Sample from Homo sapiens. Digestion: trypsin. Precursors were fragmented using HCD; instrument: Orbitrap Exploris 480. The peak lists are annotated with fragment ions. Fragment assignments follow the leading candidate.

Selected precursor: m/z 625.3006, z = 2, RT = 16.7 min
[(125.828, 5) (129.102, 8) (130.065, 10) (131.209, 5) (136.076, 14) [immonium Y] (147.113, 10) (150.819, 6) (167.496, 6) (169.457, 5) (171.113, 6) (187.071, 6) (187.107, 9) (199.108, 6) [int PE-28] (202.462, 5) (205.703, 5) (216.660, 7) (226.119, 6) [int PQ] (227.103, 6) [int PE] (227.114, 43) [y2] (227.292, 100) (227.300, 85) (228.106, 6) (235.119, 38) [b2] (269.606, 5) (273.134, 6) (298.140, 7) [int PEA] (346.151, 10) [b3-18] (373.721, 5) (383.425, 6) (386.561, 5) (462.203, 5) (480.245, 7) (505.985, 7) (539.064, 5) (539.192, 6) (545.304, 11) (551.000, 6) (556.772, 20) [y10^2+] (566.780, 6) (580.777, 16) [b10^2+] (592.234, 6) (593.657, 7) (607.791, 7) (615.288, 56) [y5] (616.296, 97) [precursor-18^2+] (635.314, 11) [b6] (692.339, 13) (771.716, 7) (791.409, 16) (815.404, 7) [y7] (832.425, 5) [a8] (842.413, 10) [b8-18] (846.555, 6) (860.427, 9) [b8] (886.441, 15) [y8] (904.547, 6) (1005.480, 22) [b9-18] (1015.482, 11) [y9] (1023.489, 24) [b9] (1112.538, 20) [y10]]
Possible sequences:
* HPEATVPQYHA: 0.99
Mods: none; Chemical formula: C56H80N16O17; Calculated monoisotopic mass: 1248.5887 Da; Mass error: -1.7 ppm; Explained intensity: 51%; Backbone bonds with an ion: 8 of 10; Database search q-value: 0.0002; Taxon: Homo sapiens; Observed mass: 1248.587 Da; Termini: one end was not made by the enzyme; Residues the ladder does not order: T5-V6, P7-Q8